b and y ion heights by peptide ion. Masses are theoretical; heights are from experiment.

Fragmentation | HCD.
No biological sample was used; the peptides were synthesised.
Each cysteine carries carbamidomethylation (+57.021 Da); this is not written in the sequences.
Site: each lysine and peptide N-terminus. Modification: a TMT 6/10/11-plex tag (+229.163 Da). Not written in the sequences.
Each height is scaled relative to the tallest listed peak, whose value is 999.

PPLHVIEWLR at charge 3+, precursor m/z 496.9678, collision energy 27
175.119	40	y1
288.203	10	y2
327.223	10	b1
337.713	999	b4²⁺
387.247	380	b5²⁺
408.242	10	y6²⁺
443.789	70	b6²⁺
474.282	70	y3
476.772	130	y7²⁺
508.311	90	b7²⁺
537.360	410	b3
601.350	20	b8²⁺
603.325	150	y4
674.419	70	b4
716.409	320	y5
815.477	180	y6

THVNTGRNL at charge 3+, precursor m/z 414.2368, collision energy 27
234.642	280	b2²⁺
284.176	170	b3²⁺
331.218	90	b1
341.198	270	b4²⁺
387.217	30	y7²⁺
459.267	170	y4
468.277	999	b2
560.315	310	y5
567.345	50	b3
674.358	689	y6
773.426	90	y7

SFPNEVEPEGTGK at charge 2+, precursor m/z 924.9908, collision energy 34
317.202	390	b1
376.276	360	y1
433.297	160	y2
464.271	609	b2
534.345	70	y3
591.366	260	y4
675.366	50	b4
693.359	50	y11²⁺
720.409	20	y5
766.893	50	y12²⁺
804.409	310	b5
817.462	999	y6
903.477	250	b6
946.504	250	y7
1032.520	450	b7
1045.573	130	y8
1174.615	50	y9
1258.615	120	b9
1288.658	40	y10
1385.711	340	y11

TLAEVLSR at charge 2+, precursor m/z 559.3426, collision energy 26
175.119	539	y1
262.151	40	y2
331.218	280	b1
444.302	190	b2
474.303	839	y4
515.339	130	b3
644.382	999	b4
674.383	170	y6
743.450	539	b5
787.467	350	y7
856.534	430	b6
943.566	450	b7

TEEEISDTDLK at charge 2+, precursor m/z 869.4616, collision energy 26
331.218	130	b1
376.276	250	y1
460.260	180	b2
489.360	999	y2
589.303	190	b3
604.387	60	y3
705.434	480	y4
718.346	280	b4
820.461	80	y5
831.430	230	b5
907.493	270	y6
918.462	70	b6
1020.577	130	y7
1033.489	420	b7
1134.536	40	b8
1149.620	110	y8
1249.563	579	b9
1278.663	100	y9
1362.647	80	b10
1407.705	70	y10

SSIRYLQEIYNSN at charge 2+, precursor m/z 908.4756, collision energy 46
133.061	148	y1
220.093	74	y2
317.202	370	b1
404.234	684	b2
475.287	130	b6²⁺
517.318	518	b3
539.316	629	b7²⁺
603.838	999	b8²⁺
660.380	111	b9²⁺
673.419	166	b4
836.483	55	b5
949.567	166	b6
1077.625	130	b7
1206.668	204	b8

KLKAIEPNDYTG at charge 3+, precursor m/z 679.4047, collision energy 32
177.087	314	y2
294.218	29	b1²⁺
529.389	86	b3²⁺
564.907	171	b4²⁺
587.428	29	b1
621.449	257	b5²⁺
666.273	57	y6
685.971	770	b6²⁺
791.518	143	b8²⁺
849.032	999	b9²⁺
930.564	114	b10²⁺

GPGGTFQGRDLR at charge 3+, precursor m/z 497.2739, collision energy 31
175.119	529	y1
287.192	200	b1
288.203	999	y2
308.680	40	y5²⁺
372.709	20	y6²⁺
384.244	10	b2
403.230	100	y3
441.266	160	b3
446.243	40	y7²⁺
496.767	20	y8²⁺
498.287	380	b4

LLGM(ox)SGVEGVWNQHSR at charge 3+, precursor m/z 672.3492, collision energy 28
175.119	270	y1
262.151	180	y2
321.159	40	y5²⁺
343.254	200	b1
399.210	140	y3
414.199	260	y6²⁺
456.338	160	b2
463.733	60	y7²⁺
492.244	160	y8²⁺
513.360	290	b3
527.268	160	y4
556.765	100	y9²⁺
641.311	490	y5
660.395	230	b4
747.427	120	b5
804.449	689	b6
827.391	999	y6
903.517	260	b7
926.459	160	y7
983.481	609	y8
1032.560	110	b8
1089.581	240	b9
1112.523	579	y9
1188.650	250	b10
1211.592	60	y10
1268.613	40	y11
1355.645	40	y12